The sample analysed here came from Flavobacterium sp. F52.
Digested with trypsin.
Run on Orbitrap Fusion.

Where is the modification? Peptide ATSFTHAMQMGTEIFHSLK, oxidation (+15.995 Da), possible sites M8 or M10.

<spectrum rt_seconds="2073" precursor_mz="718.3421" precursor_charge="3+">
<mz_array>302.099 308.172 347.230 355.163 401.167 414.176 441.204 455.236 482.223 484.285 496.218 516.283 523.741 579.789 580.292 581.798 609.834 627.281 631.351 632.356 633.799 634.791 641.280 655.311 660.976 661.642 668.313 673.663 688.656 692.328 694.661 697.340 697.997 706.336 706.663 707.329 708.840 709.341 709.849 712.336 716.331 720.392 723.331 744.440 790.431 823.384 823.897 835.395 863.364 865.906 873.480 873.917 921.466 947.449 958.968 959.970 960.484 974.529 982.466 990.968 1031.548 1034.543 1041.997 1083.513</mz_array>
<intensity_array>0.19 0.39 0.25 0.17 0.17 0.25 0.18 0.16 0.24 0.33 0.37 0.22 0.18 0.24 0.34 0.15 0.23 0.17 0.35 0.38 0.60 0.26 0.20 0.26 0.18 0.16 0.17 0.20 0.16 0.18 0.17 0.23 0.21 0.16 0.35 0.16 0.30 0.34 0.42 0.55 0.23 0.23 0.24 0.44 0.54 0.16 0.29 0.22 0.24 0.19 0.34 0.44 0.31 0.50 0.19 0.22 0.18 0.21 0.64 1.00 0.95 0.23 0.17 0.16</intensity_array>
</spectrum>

M8 fits b(9)²⁺ at 496.218, y(10)²⁺ at 581.798 and b(8) at 863.364; the alternative, M10, fails to. Result: site M8, ATSFTHAM(+15.99)QMGTEIFHSLK.

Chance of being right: 0.99
Peak annotations: 990.968: y(17)²⁺, 1031.548: y(9), 982.466: y(17)-NH3²⁺, 712.336: parent-H2O³⁺, 947.449: y(16)²⁺, 744.440: y(6), 873.917: y(15)²⁺, 496.218: b(9)²⁺, 631.351: y(5), 873.480: y(7), 484.285: y(4), 347.230: y(3), 863.364: b(8), 716.331: b(7), 516.283: y(9)²⁺, 974.529: y(8), 958.968: y(17)-CH4SO²⁺, 660.976: y(17)³⁺, 627.281: b(6)-H2O, 694.661: y(18)³⁺, 823.384: y(14)²⁺, 581.798: y(10)²⁺